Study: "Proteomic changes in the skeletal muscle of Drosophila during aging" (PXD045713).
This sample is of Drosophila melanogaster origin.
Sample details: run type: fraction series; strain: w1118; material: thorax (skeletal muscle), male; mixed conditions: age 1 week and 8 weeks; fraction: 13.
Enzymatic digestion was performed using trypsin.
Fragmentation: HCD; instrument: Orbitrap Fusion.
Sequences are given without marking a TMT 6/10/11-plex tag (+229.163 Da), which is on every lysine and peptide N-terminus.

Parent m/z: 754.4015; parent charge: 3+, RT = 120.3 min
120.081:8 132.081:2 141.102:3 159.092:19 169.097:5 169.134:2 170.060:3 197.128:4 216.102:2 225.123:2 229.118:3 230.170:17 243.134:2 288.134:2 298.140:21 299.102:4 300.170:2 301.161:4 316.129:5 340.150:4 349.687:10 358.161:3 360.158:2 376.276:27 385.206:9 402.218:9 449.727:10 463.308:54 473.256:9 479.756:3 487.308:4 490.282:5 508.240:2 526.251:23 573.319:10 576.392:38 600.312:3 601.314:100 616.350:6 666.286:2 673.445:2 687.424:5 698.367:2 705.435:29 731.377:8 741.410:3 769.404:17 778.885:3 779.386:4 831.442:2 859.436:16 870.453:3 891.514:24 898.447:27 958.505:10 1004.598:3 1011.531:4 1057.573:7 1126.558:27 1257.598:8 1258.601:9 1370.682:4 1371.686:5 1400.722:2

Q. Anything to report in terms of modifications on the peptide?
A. No modification to report.

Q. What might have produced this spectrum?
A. GDAQPAEIDMLWEISK (confident)

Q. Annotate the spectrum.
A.
mz,ion
601.31,b4
463.31,y2
576.39,y3
705.44,y4
898.45,b7
1126.56,b9
376.28,y1
891.51,y5
526.25,int PAEID
298.14,int PAE
159.09,imm(W)
230.17,intact tag
769.40,b6
573.32,a4
473.26,b3
402.22,b2
1258.60,b10 iso1
1257.60,b10
169.10,int PA
316.13,int WE
1371.69,b11 iso1
687.42,y4-H2O
340.15,int EID-H2O
1370.68,b11
1011.53,b8
1004.60,y6
358.16,int EID
141.10,int PA-CO
870.45,a7
229.12,int ID
741.41,a6
300.17,int LW
288.13,int WE-CO
225.12,int EI-H2O
698.37,b5
360.16,int IDM
243.13,int EI

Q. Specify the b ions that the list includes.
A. b2, b3, b4, b5, b6, b7, b8, b9, b10 and b11.

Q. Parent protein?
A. NADH dehydrogenase [ubiquinone] flavoprotein 1, mitochondrial (ND-51, Q9VMI3), residues 417 to 432.

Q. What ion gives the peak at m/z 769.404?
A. The peak at m/z 769.404 is b6: the first 6 residues (GDAQPA), charge 1+.

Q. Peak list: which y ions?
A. y1, y2, y3, y4, y5 and y6.